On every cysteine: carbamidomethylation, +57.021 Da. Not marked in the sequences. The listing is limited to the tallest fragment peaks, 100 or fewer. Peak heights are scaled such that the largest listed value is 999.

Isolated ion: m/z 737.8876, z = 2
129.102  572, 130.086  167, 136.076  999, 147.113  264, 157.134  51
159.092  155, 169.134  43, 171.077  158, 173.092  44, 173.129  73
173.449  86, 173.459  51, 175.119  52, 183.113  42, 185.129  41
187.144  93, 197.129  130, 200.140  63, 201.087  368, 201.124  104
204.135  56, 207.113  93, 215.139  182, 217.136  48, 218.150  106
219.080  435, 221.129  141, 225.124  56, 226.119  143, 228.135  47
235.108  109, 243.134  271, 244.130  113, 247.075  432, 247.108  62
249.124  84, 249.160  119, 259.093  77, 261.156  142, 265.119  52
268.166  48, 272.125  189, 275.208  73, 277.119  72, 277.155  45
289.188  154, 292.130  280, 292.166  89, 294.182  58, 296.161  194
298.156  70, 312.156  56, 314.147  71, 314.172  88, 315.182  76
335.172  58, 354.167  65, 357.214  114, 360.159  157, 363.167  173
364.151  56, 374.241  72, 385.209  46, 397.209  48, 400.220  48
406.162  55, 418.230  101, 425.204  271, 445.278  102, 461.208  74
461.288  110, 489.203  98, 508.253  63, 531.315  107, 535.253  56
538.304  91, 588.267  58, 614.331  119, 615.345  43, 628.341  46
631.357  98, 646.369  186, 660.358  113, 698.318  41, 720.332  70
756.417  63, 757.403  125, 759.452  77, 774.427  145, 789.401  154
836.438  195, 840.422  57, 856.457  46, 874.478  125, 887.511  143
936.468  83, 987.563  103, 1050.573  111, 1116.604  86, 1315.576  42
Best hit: [Gln->pyro-Glu]-QIAEYIQGQWKK
How sure: secure, 99%
Elemental formula: C69H103N17O19
Theoretical neutral mass: 1473.7616 Da
Error: -0.7 ppm
Intensity explained: 34%
Backbone bonds with an ion: 9 of 11
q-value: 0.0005
Neutral mass: 1473.761 Da
Assignments: [(129.102, "y1-H2O"), (130.086, "y1-NH3"), (136.076, "Imm-Y"), (147.113, "y1"), (159.092, "Imm-W"), (197.129, "a2"), (207.113, "b2-H2O"), (225.124, "b2"), (268.166, "a3"), (275.208, "y2"), (296.161, "b3"), (314.147, "internal-QGQ"), (314.172, "internal-IAE"), (364.151, "internal-AEY"), (397.209, "a4"), (425.204, "b4"), (461.288, "y3"), (588.267, "b5"), (646.369, "y5"), (757.403, "y6-NH3"), (774.427, "y6"), (887.511, "y7"), (1050.573, "y8")]
Probable co-eluting peptide: DMLEIDKWALNK/2 at m/z 738.39, with b2 247.075, y2 261.156, b3 360.159, y3 374.241, y4 445.278, b4 489.203, y5 631.357, y6 759.452, y7 874.478, y8 987.563, y9 1116.604

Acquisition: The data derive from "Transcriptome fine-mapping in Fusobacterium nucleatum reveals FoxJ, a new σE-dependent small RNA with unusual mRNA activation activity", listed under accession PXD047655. The sample comes from Fusobacterium nucleatum subsp. nucleatum ATCC 23726. Sample details: strain: ATCC 23726; material: cells; genome: NZ_CP028109.1. The digesting enzyme was trypsin. Setup: Orbitrap Fusion, HCD.